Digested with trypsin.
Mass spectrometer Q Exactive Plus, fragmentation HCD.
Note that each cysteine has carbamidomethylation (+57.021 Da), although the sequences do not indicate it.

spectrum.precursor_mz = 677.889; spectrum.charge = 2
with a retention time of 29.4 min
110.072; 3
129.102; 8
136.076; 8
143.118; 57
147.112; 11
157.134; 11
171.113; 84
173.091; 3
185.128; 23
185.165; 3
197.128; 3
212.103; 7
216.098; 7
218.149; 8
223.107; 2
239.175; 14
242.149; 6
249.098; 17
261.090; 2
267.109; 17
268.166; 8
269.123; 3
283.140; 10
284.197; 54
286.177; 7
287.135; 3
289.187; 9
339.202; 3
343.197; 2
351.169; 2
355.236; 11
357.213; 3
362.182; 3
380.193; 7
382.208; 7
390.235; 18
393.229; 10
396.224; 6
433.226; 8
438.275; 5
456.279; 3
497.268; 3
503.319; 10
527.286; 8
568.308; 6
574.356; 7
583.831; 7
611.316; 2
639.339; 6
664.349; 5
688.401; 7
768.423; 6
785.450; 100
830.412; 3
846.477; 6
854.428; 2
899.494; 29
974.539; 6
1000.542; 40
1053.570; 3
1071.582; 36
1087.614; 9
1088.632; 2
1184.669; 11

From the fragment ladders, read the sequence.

The neutral mass of the precursor (m/z 677.889, 2+) is 1353.763 Da.

y ions read from the C-terminal end; the starting point is water plus a proton (19.018):
y1 147.112: +128.094 = K
y2 218.149: +71.037 = A
y3 289.187: +71.038 = A
y4 390.235: +101.048 = T
y5 503.319: +113.084 = L/I
y6 574.356: +71.037 = A
y7 688.401: +114.045 = N
y8 785.450: +97.049 = P
y9 899.494: +114.044 = N
y10 1000.542: +101.048 = T
y11 1071.582: +71.040 = A
y12 1184.669: +113.087 = L/I
Spacing between the final y ion and MH+: 170.10 = a gap that may be A + V, or G + L/I (this step gives no order)

b ladder (N-terminus first), start = proton (1.007):
b2 171.113: +170.106 = a gap that may be A + V, or G + L/I (this step gives no order)
b3 284.197: +113.084 = L/I
b4 355.236: +71.039 = A
b5 456.279: +101.043 = T

Putting the steps together: (170.106 Da)LATNPNALTAAK. This is not a full sequence. Mass does not tell L from I, so L stands for either.

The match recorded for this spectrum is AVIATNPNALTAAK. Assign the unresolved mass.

AV accounts for the 170.106 gap (calc. 170.106).
Its calculated mass is 1353.762 Da, and the precursor gives 1353.763.

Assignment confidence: 99%
Peak labels: y8 (785.450), b2 (171.113), a2 (143.118), b3 (284.197), y10 (1000.542), y11 (1071.582), y9 (899.494), int(IA) (185.128), y4 (390.235), int(IA-CO) (157.134), y1 (147.112), y12 (1184.669), b4 (355.236), y8²⁺ (393.229), int(PNA) (283.140), y5 (503.319), y3 (289.187), y2 (218.149), int(IAT-H2O) (268.166), y1-H2O (129.102), y11-H2O²⁺ (527.286), int(TN) (216.098), int(IAT) (286.177), y6 (574.356), int(NP) (212.103), y7 (688.401), y12-H2O²⁺ (583.831), y8-NH3 (768.423), int(PNAL) (396.224), int(PNALTA) (568.308), b5-H2O (438.275), int(ATN-H2O) (269.123), y11-H2O (1053.570), int(ATN) (287.135), int(AT) (173.091), int(PNALT) (497.268), int(ALTA) (357.213), b5 (456.279)